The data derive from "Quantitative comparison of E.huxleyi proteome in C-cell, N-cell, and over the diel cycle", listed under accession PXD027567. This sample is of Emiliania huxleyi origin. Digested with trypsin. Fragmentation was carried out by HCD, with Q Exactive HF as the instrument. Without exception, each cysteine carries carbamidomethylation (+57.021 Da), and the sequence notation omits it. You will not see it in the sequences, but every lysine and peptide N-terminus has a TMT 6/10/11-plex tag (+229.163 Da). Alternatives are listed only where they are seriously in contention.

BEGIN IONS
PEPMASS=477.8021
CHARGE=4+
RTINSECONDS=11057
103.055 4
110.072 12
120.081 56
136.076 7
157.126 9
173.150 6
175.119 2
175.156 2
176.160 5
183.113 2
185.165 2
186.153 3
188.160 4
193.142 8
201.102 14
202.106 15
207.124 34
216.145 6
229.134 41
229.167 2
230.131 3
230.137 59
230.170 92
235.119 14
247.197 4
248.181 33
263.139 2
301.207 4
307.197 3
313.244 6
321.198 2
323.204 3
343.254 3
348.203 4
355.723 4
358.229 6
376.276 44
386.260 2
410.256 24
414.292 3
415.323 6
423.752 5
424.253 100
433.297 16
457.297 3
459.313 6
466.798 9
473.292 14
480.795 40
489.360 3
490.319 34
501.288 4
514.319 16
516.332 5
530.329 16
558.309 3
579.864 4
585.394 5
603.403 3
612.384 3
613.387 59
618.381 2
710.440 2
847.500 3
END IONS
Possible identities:
1. QVGVPHLVVFLNK - confident, 99%
Modified residues: only the fixed ones; Elemental formula: C85[13C]8H152N20[15N]2O20; Monoisotopic mass: 1907.1762 Da; Explained intensity: 60%; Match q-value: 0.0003; From protein: Elongation factor Tu, chloroplastic (tufA, Q4G342); Protein positions: 124-136; Species: Emiliania huxleyi; Observed mass: 1907.179 Da; Order not fixed by the main ion series: none
Assigned peaks: 110.072: imm(H); 120.081: imm(F); 207.124: PH-28 internal; 230.170: intact tag; 235.119: PH internal; 348.203: PHL internal; 358.229: b1; 376.276: y1; 424.253: b6(2+); 457.297: b2; 480.795: b7(2+); 490.319: y2; 514.319: b3; 530.329: b8(2+); 579.864: b9(2+); 585.394: y3-18; 603.403: y3; 613.387: b4; 710.440: b5; 847.500: b6